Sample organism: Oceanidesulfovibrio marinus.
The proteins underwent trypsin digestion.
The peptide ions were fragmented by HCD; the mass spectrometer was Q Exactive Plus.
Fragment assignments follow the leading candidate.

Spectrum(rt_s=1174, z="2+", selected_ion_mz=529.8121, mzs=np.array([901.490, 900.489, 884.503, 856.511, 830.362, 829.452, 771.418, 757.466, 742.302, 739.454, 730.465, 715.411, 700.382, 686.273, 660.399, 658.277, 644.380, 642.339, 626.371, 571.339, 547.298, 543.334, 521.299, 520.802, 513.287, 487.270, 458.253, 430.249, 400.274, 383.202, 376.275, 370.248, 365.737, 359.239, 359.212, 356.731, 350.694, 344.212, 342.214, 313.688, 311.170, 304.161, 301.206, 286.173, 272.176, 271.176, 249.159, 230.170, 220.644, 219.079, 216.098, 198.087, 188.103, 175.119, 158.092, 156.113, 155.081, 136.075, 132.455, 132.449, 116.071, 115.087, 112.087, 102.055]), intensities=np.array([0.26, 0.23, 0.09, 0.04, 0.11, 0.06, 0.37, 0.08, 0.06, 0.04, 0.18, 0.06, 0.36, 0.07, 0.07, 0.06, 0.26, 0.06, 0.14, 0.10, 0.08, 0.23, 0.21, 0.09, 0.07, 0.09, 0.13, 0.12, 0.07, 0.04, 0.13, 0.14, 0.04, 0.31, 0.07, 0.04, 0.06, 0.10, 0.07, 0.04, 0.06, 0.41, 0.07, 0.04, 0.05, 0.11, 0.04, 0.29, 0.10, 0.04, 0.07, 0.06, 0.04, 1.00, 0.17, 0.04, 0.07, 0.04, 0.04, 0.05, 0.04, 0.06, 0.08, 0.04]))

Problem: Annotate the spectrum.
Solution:
y1+ 175.12
y3+ 359.24
y6+ 715.41
b1+ 344.21
b2+ 458.25
b3+ 571.34
b4+ 700.38
b5+ 771.42
b6+ 884.50
y1-NH3+ 158.09
y2-NH3+ 271.18
y3-NH3+ 342.21
a6+ 856.51
precursor-H2O++ 520.80
precursor-NH3++ 521.30
Imm-E 102.06
Imm-R-NH3 112.09
whole tag 230.17

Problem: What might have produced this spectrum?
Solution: {"(+229.16)-NNIEALR": "near certain"}